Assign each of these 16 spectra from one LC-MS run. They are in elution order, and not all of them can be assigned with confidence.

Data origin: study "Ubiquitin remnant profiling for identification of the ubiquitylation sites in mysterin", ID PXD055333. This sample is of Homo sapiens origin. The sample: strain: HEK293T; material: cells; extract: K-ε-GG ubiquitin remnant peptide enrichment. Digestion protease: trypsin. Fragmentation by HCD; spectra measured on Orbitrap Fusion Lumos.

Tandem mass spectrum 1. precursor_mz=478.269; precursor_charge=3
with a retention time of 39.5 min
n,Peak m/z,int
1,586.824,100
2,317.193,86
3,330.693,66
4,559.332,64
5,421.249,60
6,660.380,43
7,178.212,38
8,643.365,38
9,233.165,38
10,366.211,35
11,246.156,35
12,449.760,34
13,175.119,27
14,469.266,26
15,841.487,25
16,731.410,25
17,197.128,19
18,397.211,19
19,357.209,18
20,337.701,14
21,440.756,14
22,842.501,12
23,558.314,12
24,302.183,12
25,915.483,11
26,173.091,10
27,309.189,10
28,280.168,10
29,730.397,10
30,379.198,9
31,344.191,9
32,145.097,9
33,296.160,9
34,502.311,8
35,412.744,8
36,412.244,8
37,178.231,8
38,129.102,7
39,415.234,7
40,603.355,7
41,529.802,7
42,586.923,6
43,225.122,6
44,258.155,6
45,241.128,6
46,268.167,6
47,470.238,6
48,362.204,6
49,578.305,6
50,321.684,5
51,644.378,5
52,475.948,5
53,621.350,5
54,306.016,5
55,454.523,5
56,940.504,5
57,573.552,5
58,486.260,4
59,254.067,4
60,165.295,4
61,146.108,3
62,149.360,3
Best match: FITRPDVK[GG]QSK
Certainty: 0.85
Alternative assignments: FITRPDVKQSK[GG], probability 0.10
The peaks do not settle the modification site.
Calculated monoisotopic mass: 1431.7834 Da; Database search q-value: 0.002; Taxon: Homo sapiens
Fragment assignments (best match):
915.483,y7
586.824,y9 2+
643.365,y10 2+
362.204,b3
730.397,b6
415.234,b7 2+
129.102,y1-H2O
173.091,y3-NH3 2+
578.305,y9-NH3 2+
344.191,b3-H2O
233.165,a2
470.238,internal-TRPD

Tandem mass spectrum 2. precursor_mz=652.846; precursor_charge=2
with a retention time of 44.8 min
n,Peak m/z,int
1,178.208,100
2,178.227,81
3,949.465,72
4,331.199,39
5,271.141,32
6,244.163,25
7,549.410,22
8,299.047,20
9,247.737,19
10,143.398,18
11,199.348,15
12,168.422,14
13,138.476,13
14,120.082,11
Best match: IK[GG]EENFVSPK
Certainty: 0.90
Alternative assignments: nothing close
Calculated monoisotopic mass: 1303.6772 Da; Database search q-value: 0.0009; Taxon: Homo sapiens
Fragment assignments:
244.163,y2
331.199,y3
949.465,y8
120.082,imm. F

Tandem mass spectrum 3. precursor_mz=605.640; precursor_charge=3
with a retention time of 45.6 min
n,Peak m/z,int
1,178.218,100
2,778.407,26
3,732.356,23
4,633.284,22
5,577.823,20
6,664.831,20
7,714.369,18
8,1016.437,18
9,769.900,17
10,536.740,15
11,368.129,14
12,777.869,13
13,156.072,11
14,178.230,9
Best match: FIHQSDLK[GG]VDENQK
Certainty: 0.60
Alternative assignments: nothing close
Fragment assignments:
633.284,y5
732.356,y6
777.869,y12 2+

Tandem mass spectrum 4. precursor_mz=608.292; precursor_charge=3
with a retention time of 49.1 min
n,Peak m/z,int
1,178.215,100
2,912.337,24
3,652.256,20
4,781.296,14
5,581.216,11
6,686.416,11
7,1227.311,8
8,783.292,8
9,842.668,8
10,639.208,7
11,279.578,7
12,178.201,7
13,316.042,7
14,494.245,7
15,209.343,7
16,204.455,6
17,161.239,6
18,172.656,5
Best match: K[GG]AVEQLKMEAC[Carbamidomethyl]MDR
Certainty: 0.50
Alternative assignments: KAVEQLK[GG]MEAC[Carbamidomethyl]MDR, probability 0.35
The peaks do not settle the modification site.
Taxon: Homo sapiens
Fragment assignments (best match):
581.216,y4
652.256,y5
781.296,y6
912.337,y7

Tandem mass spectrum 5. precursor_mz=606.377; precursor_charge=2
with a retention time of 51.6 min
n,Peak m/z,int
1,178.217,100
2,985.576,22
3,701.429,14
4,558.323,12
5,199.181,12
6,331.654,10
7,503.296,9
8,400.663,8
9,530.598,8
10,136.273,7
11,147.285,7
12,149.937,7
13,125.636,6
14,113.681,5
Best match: LLGNLVVK[GG]NK
Certainty: 0.80
Alternative assignments: LLGNLVVKNK[GG], probability 0.10
The peaks do not settle the modification site.
Taxon: Homo sapiens
Fragment assignments (best match):
503.296,y3
701.429,y5
985.576,y8
199.181,a2

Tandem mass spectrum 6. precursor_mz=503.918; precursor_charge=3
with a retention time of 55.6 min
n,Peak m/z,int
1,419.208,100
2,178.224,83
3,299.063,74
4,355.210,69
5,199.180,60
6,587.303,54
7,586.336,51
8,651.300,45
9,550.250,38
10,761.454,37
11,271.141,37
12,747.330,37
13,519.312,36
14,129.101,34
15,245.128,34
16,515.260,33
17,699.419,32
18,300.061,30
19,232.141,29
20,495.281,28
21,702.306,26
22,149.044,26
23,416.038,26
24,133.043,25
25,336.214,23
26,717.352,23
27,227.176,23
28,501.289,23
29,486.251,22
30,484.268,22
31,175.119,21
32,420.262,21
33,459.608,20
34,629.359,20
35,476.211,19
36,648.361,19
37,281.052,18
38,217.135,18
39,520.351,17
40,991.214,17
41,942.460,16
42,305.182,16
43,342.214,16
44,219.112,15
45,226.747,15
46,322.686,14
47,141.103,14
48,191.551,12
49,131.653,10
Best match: VK[GG]PFIC[Carbamidomethyl]TMPM[Oxidation]R
Certainty: 0.99
Alternative assignments: nothing close
Calculated monoisotopic mass: 1508.7302 Da; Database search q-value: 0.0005; Taxon: Homo sapiens
Fragment assignments:
175.119,y1
419.208,y3
550.250,y4
651.300,y5
342.214,b2
586.336,b4
699.419,b5
355.210,y3-CH4SO
486.251,y4-CH4SO
747.330,y6-CH4SO
133.043,imm. C(cam)

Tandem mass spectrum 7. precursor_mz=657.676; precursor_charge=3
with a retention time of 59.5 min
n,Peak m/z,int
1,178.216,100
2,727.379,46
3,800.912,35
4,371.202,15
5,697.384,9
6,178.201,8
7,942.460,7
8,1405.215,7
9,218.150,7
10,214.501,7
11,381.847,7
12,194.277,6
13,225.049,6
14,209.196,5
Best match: AGK[GG]FPSLLTHNENMVAK
Certainty: 0.90
Alternative assignments: nothing close
Calculated monoisotopic mass: 1970.0044 Da; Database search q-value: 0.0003; Taxon: Homo sapiens
Fragment assignments:
218.150,y2
727.379,y13 2+
800.912,y14 2+
371.202,b3

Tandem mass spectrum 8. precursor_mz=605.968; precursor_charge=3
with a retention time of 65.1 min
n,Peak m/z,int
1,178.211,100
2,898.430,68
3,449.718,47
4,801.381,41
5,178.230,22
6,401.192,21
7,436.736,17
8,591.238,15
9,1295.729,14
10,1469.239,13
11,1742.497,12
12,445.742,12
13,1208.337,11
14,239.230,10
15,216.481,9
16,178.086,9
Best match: QDFSK[GG]VVPPLDEDGR
Certainty: 0.60
Alternative assignments: nothing close
Fragment assignments:
591.238,y5
801.381,y7
401.192,y7 2+
898.430,y8
449.718,y8 2+

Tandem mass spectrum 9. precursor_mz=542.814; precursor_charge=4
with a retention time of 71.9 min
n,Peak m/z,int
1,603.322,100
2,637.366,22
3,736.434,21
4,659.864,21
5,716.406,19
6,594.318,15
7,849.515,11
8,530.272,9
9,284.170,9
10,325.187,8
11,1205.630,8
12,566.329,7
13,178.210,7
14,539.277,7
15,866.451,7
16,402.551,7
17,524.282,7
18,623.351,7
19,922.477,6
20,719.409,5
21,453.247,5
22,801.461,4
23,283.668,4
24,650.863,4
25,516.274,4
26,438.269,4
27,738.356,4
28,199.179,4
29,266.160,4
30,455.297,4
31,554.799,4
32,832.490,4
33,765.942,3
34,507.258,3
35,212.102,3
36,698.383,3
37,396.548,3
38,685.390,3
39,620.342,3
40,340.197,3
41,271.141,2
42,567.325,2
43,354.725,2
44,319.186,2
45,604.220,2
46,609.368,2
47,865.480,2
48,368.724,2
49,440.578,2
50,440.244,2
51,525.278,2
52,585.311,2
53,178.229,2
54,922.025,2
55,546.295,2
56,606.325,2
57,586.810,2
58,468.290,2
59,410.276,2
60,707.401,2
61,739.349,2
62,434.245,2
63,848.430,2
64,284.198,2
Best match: LPNLESLRPRSQLM[Oxidation]LTRK
Certainty: 0.60
Alternative assignments: nothing close
Fragment assignments:
623.351,y10 2+
801.461,y13 2+
325.187,b3
438.269,b4
567.325,b5
566.329,y9-NH3 2+
410.276,a4

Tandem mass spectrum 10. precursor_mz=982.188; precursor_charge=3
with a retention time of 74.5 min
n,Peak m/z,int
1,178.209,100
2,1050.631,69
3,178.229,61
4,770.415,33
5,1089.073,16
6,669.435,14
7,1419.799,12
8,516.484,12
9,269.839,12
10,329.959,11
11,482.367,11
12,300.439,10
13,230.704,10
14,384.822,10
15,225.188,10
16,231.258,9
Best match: LK[GG]GSGGGVPGGSETGGLGGPGTPGGGLPQLALK
Certainty: 0.60
Alternative assignments: nothing close
Fragment assignments:
669.435,y6
1050.631,y11
1419.799,y16
770.415,b8

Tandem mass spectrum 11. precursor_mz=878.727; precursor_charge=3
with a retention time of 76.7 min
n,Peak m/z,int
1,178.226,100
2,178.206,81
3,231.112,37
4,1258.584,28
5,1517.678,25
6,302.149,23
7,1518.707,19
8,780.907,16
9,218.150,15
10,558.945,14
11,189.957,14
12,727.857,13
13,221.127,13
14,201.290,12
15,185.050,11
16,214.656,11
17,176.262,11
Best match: FTAVEDQYYC[Carbamidomethyl]VDC[Carbamidomethyl]YK[GG]NFVAK
Certainty: 0.60
Alternative assignments: nothing close
Fragment assignments:
218.150,y2
1258.584,y9
1517.678,y11
231.112,b2-H2O
302.149,b3-H2O
221.127,a2

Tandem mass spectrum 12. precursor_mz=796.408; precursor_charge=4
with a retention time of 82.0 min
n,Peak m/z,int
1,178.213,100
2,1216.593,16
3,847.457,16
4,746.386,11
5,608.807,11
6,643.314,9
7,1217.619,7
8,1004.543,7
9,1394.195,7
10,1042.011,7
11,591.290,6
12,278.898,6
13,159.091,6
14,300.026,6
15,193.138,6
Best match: LK[GG]LQGHQDQIFSLAWSPDGQQLATVC[Carbamidomethyl]K
Certainty: 0.60
Alternative assignments: nothing close
Fragment assignments:
1216.593,y11
608.807,y11 2+
847.457,b14 2+
643.314,y12-H2O 2+
746.386,b12-H2O 2+
159.091,imm. W

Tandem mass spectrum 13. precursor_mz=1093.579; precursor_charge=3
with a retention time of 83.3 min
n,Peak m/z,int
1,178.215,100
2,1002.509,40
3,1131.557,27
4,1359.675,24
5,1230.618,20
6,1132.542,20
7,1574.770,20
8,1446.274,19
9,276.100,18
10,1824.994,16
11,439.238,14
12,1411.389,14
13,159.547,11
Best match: GGM[Oxidation]QIFVKTLTGK[GG]TITLEVEPSDTIENVK
Certainty: 0.30
Alternative assignments: GGM[Oxidation]QIFVK[GG]TLTGKTITLEVEPSDTIENVK, probability 0.30
The peaks do not settle the modification site.
Fragment assignments (best match):
1002.509,y9
1131.557,y10
1230.618,y11
1359.675,y12
439.238,b8 2+

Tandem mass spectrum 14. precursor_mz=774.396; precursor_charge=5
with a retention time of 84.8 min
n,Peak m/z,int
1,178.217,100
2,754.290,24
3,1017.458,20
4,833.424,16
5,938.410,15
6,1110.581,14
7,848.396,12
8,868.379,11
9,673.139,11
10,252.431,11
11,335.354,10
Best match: APVSALPLAPNHLGGGAVVLGAESHASK[GG]DVAIDMMDSR
Certainty: 0.60
Alternative assignments: nothing close
Fragment assignments:
754.290,y6
938.410,y8
1017.458,y18 2+

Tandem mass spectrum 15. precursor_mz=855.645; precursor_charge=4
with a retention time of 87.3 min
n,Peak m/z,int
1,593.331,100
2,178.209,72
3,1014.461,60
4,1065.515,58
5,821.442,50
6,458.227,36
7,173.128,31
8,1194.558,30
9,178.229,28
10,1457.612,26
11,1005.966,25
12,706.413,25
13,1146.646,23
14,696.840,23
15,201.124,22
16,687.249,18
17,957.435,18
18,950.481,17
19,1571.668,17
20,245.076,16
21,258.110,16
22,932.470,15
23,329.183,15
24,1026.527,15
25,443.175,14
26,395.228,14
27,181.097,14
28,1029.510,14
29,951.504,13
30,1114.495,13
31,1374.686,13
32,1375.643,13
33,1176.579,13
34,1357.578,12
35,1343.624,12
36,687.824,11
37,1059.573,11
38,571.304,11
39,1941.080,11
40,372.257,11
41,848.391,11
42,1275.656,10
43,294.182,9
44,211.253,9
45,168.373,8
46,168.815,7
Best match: SLQEIGDK[GG]NDHWFDIDPTEDEDLPTTFK
Certainty: 0.90
Alternative assignments: nothing close
Calculated monoisotopic mass: 3418.5477 Da; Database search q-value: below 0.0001; Taxon: Homo sapiens
Fragment assignments:
294.182,y2
395.228,y3
593.331,y5
706.413,y6
821.442,y7
950.481,y8
1065.515,y9
1194.558,y10
696.840,y12 2+
201.124,b2
329.183,b3
458.227,b4
571.304,b5
1014.461,b16 2+
1357.578,b22 2+
932.470,y8-H2O
1375.643,y12-NH3
687.824,y12-H2O 2+
173.128,a2
245.076,internal-ED
258.110,internal-QE
443.175,internal-DPTE
687.249,internal-PTEDED

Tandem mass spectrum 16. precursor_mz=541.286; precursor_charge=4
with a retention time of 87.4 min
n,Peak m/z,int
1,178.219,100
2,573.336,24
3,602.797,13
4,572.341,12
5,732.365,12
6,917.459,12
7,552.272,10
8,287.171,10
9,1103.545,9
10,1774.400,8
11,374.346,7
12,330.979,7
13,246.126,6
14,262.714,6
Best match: KTTAGLC[Carbamidomethyl]LLTWGGHWLYGK
Certainty: 0.90
Alternative assignments: nothing close
Calculated monoisotopic mass: 2161.1143 Da; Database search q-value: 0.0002; Taxon: Homo sapiens
Fragment assignments:
917.459,y8
1103.545,y9
552.272,y9 2+
602.797,y10 2+
572.341,b6
732.365,b7